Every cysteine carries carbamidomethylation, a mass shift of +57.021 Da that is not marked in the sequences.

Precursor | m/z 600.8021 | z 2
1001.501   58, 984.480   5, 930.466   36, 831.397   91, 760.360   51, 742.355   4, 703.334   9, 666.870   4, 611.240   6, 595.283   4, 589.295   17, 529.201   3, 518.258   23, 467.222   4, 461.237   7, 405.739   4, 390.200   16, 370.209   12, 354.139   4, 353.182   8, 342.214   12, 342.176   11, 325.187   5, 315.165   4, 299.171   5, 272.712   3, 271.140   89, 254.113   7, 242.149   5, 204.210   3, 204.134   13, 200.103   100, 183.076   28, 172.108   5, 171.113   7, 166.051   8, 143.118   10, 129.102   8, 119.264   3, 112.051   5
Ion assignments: 204.134 is y2 +GK, 390.200 is y4 +GE, 461.237 is y5 +A, 518.258 is y6 +G, 589.295 is y7 +A, 703.334 is y8 +N, 760.360 is y9 +G, 831.397 is y10 +A, 930.466 is y11 +V, 1001.501 is y12 +A, 200.103 is b2 +AQ, 271.140 is b3 +A, 370.209 is b4 +V, 129.102 is y1-H2O, 315.165 is y3-H2O, 742.355 is y9-H2O, 984.480 is y12-NH3, 183.076 is b2-NH3, 254.113 is b3-NH3, 353.182 is b4-NH3, 595.283 is b7-NH3, 172.108 is a2, 342.214 is a4, 143.118 is internal-AV-CO, 171.113 is internal-AV, 242.149 is internal-AVA, 299.171 is internal-QAV, 342.176 is internal-VAGN
Candidate: AQAVAGNAGAGEGK
How sure: 0.99
Competing matches: none
PTMs: none | Molecular formula: C48H81N17O19 | Backbone bonds with an ion: 10 of 13 | Protein match: Thiol-disulfide isomerase and thioredoxin (C7S16_2024, A0AAW9D447) | Organism: Burkholderia thailandensis | Residues whose order the peaks leave open: A1-Q2, G11-E12, G13-K14

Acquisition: The study covers Homo sapiens and Burkholderia thailandensis. Sample conditions: extract: total lysate (input); fraction: gel band 10. Proteolysis was carried out with trypsin. Acquired on Q Exactive.